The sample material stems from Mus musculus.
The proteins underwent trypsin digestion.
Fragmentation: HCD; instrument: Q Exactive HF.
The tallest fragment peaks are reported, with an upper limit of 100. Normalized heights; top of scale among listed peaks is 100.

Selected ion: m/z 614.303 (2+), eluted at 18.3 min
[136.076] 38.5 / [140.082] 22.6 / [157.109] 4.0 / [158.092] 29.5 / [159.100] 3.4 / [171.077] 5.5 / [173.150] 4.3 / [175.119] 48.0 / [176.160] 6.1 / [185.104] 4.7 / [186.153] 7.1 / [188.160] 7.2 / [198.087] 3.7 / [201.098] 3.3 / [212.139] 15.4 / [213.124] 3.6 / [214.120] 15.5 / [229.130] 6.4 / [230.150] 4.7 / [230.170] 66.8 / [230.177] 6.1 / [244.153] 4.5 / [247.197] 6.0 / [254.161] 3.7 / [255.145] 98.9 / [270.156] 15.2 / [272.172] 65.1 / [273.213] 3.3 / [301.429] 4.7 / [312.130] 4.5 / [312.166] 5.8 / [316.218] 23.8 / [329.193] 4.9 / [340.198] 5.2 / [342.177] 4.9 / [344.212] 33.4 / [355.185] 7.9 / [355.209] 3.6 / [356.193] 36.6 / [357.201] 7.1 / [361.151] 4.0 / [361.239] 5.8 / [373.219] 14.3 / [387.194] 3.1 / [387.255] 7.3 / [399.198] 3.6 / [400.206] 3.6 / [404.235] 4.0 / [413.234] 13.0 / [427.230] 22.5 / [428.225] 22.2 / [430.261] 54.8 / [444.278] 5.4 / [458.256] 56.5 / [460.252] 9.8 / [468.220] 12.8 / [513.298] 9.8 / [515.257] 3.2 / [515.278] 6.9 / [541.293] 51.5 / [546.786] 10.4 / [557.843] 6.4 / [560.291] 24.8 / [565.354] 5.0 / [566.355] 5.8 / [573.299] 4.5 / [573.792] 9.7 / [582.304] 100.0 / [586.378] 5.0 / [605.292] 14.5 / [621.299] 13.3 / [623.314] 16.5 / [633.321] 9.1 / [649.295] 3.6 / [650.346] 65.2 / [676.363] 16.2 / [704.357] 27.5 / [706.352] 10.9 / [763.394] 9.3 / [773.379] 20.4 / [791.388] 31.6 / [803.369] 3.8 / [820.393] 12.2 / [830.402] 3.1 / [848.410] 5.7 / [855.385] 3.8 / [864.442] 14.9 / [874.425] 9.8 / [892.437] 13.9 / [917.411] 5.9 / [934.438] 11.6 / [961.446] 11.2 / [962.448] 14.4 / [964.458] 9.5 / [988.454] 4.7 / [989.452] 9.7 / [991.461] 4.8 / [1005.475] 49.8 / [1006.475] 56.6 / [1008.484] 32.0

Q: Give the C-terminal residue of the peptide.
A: R = arginine.

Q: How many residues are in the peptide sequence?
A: Its length is 8 residues.

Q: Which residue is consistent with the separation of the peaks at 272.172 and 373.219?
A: The peaks are 101.047 apart, matching threonine (T) with residue mass 101.048.

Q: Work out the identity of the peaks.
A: {"immonium Y": 136.076, "y1-H2O": 157.109, "y1-NH3": 158.092, "y1": 175.119, "whole tag": 230.170, "y2-H2O": 254.161, "y2-NH3": 255.145, "y2": 272.172, "a1": 316.218, "b1": 344.212, "y3-H2O": 355.209, "y3-NH3": 356.193, "y3": 373.219, "a2": 430.261, "b2": 458.256, "y4": 460.252, "b3-CH4SO": 541.293, "precursor-CH4SO^2": 582.304, "b3": 605.292, "y5": 623.314, "b4-CH4SO": 704.357, "y6-CH4SO": 706.352, "b5-CH4SO": 791.388, "y7-CH4SO": 820.393, "b5": 855.385, "b6-CH4SO": 892.437}

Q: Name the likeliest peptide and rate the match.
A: [TMT6plex]-NNM[Oxidation]YSTPR
Est. probability: 99%

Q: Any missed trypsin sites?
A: No missed sites.

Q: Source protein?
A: Glutamate receptor ionotropic, NMDA 2A (Grin2a, P35436), residues 1436 to 1443.

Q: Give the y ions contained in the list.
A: y1, y2, y3, y4 and y5.

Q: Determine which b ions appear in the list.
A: b1, b2, b3 and b5.